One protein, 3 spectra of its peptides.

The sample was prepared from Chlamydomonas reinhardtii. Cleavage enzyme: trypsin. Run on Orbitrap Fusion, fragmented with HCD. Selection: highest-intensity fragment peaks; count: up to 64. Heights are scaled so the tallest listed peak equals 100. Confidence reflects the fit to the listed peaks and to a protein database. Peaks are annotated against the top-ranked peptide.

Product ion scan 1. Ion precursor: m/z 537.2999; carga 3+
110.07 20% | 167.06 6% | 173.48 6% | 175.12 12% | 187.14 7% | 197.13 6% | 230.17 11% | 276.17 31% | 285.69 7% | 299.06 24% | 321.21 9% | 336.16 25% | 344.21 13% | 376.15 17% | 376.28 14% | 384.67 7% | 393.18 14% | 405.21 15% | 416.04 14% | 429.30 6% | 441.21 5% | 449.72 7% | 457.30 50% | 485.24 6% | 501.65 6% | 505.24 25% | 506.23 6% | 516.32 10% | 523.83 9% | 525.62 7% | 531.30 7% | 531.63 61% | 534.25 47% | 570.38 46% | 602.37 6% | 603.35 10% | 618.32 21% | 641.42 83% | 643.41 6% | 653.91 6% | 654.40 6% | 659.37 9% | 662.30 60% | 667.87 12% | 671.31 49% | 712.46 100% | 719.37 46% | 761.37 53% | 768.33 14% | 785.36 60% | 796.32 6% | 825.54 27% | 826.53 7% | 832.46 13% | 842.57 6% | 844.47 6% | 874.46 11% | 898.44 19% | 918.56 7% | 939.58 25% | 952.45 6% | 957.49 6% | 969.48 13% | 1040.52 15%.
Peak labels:
175.12: y1 +R
276.17: y2 +T
405.21: y3 +E
534.25: y4 +E
671.31: y5 +H
336.16: y5++
785.36: y6 +N
393.18: y6++
898.44: y7 +L
449.72: y7++
969.48: y8 +A
485.24: y8++
1040.52: y9 +A
344.21: b1 +[+229.1629]-N
457.30: b2 +L
570.38: b3 +L
641.42: b4 +A
712.46: b5 +A
825.54: b6 +L
939.58: b7 +N
603.35: b9++ +HE
667.87: b10++ +E
768.33: y6-NH3
384.67: y6-NH3++
441.21: y7-NH3++
952.45: y8-NH3
429.30: a2
531.30: precursor-H2O+++
531.63: precursor-NH3+++
110.07: immonium H
230.17: whole tag
First choice: [+229.1629]-NLLAALNHEETR, firm, 99%

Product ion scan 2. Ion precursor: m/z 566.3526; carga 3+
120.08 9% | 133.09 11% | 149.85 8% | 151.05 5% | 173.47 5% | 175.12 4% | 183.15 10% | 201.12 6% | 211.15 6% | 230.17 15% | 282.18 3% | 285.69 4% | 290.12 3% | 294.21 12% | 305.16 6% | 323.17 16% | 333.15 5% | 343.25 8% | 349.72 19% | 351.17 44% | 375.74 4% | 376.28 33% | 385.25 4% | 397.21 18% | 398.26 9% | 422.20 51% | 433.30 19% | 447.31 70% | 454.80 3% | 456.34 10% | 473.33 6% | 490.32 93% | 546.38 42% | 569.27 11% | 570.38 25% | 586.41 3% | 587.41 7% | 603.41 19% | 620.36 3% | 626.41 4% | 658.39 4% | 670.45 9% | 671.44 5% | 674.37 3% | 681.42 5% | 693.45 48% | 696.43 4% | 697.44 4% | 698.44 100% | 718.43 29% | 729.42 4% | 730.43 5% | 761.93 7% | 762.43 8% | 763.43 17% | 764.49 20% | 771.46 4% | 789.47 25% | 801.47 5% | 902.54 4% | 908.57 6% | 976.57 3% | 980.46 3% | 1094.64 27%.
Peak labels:
376.28: y1 +K[+229.1629]
433.30: y2 +G
490.32: y3 +G
603.41: y4 +I
718.43: y5 +D
789.47: y6 +A
902.54: y7 +L
343.25: b1 +[+229.1629]-I
456.34: b2 +L
570.38: b3 +N
698.44: b4 +Q
908.57: b6 +PL
1094.64: b8 +AD
771.46: y6-H2O
681.42: b4-NH3
670.45: a4
183.15: internal-PL-CO
211.15: internal-PL
282.18: internal-PLA
397.21: internal-PLAD
230.17: whole tag
First choice: [+229.1629]-ILNQPLADIGGK[+229.1629], firm, 99%

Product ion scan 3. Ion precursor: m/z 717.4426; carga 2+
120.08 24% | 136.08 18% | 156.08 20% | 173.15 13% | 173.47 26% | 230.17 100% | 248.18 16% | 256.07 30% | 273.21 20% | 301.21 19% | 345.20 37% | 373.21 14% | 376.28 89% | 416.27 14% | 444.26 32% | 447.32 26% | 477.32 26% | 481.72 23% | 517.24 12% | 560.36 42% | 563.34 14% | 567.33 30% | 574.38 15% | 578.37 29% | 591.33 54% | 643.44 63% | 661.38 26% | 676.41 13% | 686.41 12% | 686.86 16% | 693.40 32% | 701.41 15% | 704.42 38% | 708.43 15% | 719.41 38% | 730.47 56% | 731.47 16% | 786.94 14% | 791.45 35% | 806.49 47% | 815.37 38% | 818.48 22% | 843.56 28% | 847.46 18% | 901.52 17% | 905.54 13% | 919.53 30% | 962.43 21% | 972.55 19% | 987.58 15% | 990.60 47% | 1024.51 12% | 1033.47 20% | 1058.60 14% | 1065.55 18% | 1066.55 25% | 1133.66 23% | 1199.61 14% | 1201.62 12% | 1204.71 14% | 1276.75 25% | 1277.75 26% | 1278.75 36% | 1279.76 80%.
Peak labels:
376.28: y1 +K[+229.1629]
447.32: y2 +A
643.44: y4 +PV
730.47: y5 +S
843.56: y6 +I
345.20: b1 +[+229.1629]-D
444.26: b2 +V
591.33: b3 +F
704.42: b4 +I
791.45: b5 +S
987.58: b7 +PV
1058.60: b8 +A
686.41: b4-H2O
416.27: a2
563.34: a3
708.43: precursor-H2O++
120.08: immonium F
230.17: whole tag
First choice: [+229.1629]-DVFISPVAK[+229.1629], firm, 99%

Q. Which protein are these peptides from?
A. Porphobilinogen deaminase, chloroplastic (CHLRE_16g663900v5, A8JFB1).

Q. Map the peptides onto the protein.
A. ILNQPLADIGGK (89-100), DVFISPVAK (147-155), NLLAALNHEETR (255-266).

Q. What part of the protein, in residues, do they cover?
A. Together they cover 33 out of 349 residues (9%).